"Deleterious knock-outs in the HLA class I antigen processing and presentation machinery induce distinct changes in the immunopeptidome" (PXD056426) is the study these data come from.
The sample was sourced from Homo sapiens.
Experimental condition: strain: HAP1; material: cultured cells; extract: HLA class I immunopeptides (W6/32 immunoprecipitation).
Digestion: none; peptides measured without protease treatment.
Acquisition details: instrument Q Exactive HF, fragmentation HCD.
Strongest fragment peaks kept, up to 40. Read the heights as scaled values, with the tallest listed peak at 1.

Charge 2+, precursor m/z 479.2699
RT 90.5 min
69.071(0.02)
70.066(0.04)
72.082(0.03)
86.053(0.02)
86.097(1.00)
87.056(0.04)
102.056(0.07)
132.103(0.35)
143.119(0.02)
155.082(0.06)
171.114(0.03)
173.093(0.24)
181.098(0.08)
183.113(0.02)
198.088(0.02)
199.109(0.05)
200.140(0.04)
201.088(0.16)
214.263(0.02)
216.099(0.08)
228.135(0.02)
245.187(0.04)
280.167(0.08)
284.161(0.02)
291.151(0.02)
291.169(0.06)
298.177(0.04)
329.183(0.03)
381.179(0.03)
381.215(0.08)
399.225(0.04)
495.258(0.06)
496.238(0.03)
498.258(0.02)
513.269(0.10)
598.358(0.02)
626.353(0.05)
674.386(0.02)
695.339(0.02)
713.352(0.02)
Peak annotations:
  132.103 y1
  245.187 y2
  201.088 b2
  498.258 b5
  713.352 b7
  381.179 b4-H2O
  695.339 b7-H2O
  173.093 a2
  171.114 int(PT-CO)
  181.098 int(PT-H2O)
  198.088 int(TN-H2O)
  199.109 int(PT)
  200.140 int(NI-CO)
  216.099 int(TN)
  228.135 int(NI)
  280.167 int(PTV-H2O)
  298.177 int(PTV)
  329.183 int(TNI)
  399.225 int(PTVT)
  513.269 int(PTVTN)
  626.353 int(PTVTNI)
  70.066 imm P
  72.082 imm V
  86.097 imm L/I
  87.056 imm N
  102.056 imm E
ID: AEPTVTNIL
Estimated probability: 0.80
Competing matches: LSPEAQSLL (0.10)
Another sequence also explains some of the peaks.